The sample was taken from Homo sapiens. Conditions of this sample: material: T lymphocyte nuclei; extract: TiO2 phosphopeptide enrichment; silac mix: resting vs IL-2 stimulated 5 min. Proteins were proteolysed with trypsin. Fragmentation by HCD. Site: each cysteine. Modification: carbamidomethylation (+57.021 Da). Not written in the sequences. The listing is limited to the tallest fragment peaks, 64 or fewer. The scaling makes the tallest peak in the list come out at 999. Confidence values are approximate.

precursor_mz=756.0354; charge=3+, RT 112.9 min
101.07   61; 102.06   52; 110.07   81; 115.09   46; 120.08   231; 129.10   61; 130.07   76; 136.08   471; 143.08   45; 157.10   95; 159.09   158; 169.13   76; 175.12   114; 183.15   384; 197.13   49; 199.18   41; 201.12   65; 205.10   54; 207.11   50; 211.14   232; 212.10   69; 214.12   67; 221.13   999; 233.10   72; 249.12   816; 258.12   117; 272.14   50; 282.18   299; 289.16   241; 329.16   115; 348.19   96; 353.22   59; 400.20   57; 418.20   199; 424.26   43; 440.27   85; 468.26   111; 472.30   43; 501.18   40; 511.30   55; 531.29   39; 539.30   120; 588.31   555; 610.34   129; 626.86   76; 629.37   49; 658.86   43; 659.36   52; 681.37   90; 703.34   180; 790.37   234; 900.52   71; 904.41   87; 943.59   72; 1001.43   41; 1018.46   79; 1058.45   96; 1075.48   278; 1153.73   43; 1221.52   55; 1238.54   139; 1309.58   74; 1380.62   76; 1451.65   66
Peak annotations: 175.12: y1 +R | 289.16: y2 +N | 418.20: y3 +E | 531.29: y4 +I | 588.31: y5 +G | 703.34: y6 +D | 790.37: y7 +S | 904.41: y8 +N | 1018.46: y9 +N | 1075.48: y10 +G | 1238.54: y11 +Y | 1309.58: y12 +A | 1380.62: y13 +A | 1451.65: y14 +A | 249.12: b2 +TF | 348.19: b3 +V | 629.37: b6 +PIA | 272.14: y2-NH3 | 400.20: y3-H2O | 1001.43: y9-NH3 | 1058.45: y10-NH3 | 1221.52: y11-NH3 | 221.13: a2 | 115.09: int(AA-CO) | 143.08: int(AA) | 169.13: int(VP-CO) | 183.15: int(PI-CO) | 197.13: int(VP) | 211.14: int(PI) | 214.12: int(AAA) | 258.12: int(AW) | 282.18: int(PIA) | 329.16: int(AWA) | 468.26: int(PIAW) | 539.30: int(PIAWA) | 610.34: int(PIAWAA) | 102.06: E immonium | 120.08: F immonium | 136.08: Y immonium | 159.09: W immonium
Sequence: TFVPIAWAAAYGNNSDGIENR
Certainty: very strong
Lower-ranked matches: none
PTMs: none
Elemental formula: C101H148N28O32
Monoisotopic mass: 2265.0814 Da
Precursor error: +1.3 ppm
Matched intensity: 83%
Backbone bonds with an ion: 17 of 20
Protein match: Zinc finger Y-chromosomal protein (ZFY, P08048)
Location: 350-370
Protein's organism: Homo sapiens